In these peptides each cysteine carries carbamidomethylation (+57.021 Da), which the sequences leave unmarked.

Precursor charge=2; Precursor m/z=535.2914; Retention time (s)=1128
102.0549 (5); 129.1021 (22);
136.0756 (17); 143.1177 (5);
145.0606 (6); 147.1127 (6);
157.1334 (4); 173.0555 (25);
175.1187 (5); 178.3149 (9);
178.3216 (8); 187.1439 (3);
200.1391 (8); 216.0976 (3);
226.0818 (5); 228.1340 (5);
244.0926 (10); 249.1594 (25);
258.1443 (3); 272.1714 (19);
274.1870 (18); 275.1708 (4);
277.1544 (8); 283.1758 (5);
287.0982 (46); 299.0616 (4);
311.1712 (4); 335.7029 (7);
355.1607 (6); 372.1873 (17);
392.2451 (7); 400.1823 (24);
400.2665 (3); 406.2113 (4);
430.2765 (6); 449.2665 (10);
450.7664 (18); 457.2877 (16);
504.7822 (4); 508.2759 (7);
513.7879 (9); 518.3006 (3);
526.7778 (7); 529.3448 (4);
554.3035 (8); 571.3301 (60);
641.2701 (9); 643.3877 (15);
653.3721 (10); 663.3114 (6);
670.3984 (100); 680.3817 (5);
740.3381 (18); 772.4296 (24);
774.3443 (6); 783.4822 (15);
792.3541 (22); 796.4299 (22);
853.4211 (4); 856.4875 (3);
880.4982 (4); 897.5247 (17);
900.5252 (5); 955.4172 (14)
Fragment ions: immonium E 102.0549, a1 145.0606, b1 173.0555, y1 175.1187, internal-NI-CO 200.1391, internal-NI 228.1340, y2 272.1714, internal-GKP 283.1758, b2 287.0982, y6²⁺ 335.7029, a3 372.1873, y7²⁺ 392.2451, b3 400.1823, y3 400.2665, y8²⁺ 449.2665, y4 457.2877, prec-NH3²⁺ 526.7778, y5-NH3 554.3035, y5 571.3301, y6-NH3 653.3721, y6 670.3984, y7 783.4822, y8-NH3 880.4982, y8 897.5247
Peptide: [Carbamyl]-ENIVNGKPR
Certainty: 90%
Modifications: carbamylation on the N-terminus; Calculated mass: 1068.5676 Da; Precursor error: +0.6 ppm; Cleavages seen: 8 of 8; Precursor neutral mass: 1068.568 Da

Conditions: Experimental condition: organism: Homo sapiens; method: Orbitrap Fusion Lumos, trypsin digest, EThcD. The protease used was trypsin. Peptides were fragmented with HCD.